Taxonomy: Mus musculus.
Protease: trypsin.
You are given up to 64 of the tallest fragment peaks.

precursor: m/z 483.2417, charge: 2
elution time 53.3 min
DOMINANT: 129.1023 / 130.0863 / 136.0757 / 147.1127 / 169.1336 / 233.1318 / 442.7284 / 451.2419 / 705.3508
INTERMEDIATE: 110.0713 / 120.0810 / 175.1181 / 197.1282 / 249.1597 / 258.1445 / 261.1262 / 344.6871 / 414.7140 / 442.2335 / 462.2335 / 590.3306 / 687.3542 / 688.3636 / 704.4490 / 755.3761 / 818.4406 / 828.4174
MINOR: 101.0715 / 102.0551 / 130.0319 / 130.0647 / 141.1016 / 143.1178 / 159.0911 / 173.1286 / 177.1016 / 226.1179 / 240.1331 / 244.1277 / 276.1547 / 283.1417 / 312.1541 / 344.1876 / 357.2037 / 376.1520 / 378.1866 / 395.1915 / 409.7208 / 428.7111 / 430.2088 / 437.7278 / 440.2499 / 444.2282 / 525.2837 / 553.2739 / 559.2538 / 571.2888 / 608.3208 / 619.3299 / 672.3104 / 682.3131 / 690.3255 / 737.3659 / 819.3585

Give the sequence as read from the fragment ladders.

Since the precursor at m/z 483.2417 has charge 2+, its neutral mass is 964.469 Da.

y series (read from the C-terminus; start 19.018, water plus a proton):
y1 147.1127: +128.0949 = K
y2 276.1547: +129.0420 = E
y3 462.2335: +186.0788 = W
y4 590.3306: +128.0971 = K
y5 705.3508: +115.0202 = D
y6 818.4406: +113.0898 = L/I
Delta mass, final y ion to intact peptide (MH+): 147.04 = M(+15.99)

b ions, from the N-terminus, starting at a proton (1.007):
b2 261.1262: +260.1189 = perhaps L/I + M(+15.99), or P + Y (order unknown)
b3 376.1520: +115.0258 = D
b5 690.3255: +314.1735 = perhaps K + W (order unknown)
b6 819.3585: +129.0330 = E
Interval from the last b ion to the full peptide (MH+ less H2O): 128.11 = K

Peptide: M(ox)LDKWEK | calculated mass: 964.469 Da. The masses do not tell L from I, so that choice is not read from the ladders.

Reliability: almost certain
Marked peaks:
451.24: precursor-CH4SO^2
129.10: y1-H2O
233.13: a2
147.11: y1
705.35: y5
130.09: y1-NH3
590.33: y4
462.23: y3
258.14: y2-H2O
818.44: y6
197.13: b2-CH4SO
261.13: b2
276.15: y2
559.25: internal DKWE
376.15: b3
690.33: b5
159.09: Imm-W
430.21: internal DKW
102.06: Imm-E
440.25: b4-CH4SO
409.72: y6^2
312.15: b3-CH4SO
819.36: b6
672.31: b5-H2O
444.23: y3-H2O